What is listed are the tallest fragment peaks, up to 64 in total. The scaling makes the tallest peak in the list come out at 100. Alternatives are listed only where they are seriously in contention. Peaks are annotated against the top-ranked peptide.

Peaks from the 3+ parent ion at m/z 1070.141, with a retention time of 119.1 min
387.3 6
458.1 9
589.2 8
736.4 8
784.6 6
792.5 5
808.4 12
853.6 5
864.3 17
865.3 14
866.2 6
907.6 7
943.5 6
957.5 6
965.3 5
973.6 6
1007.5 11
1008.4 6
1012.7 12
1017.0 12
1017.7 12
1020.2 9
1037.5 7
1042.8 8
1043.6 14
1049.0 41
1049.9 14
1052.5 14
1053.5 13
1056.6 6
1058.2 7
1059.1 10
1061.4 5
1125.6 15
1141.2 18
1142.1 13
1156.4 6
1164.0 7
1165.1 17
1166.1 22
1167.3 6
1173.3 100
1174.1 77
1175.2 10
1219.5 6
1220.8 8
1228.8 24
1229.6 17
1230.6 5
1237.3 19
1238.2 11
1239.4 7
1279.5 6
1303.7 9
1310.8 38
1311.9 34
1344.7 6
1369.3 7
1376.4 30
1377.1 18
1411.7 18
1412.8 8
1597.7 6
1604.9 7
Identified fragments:
y8	973.6
y14^2	792.5
y18^2	1007.5
y21^2	1173.3
y22^2	1237.3
y23^2	1310.8
y24^2	1376.4
y25^2	1411.7
y27^3	1017.0
b3	387.3
b4	458.1
b5	589.2
b6	736.4
b7	864.3
b22^2	1219.5
y21-H2O^2	1164.0
b8-H2O	943.5
Peptide: C(cam)PEAMFQPSFLGMESSGIHETTYNSIM(ox)K
ID confidence: 0.45
Could also be: C(cam)PEAMFQPSFLGMESSGLHETTYNSIM(ox)K (0.45)
Observed mass: 3207.401 Da

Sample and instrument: The sample material stems from Magallana gigas. The sample: material: gill mitochondria; extract: phosphoprotein-enriched mitochondrial proteins. The digest was prepared with trypsin. Fragmentation mode: CID. Fragments were measured at unit resolution, so match them within 0.5 m/z.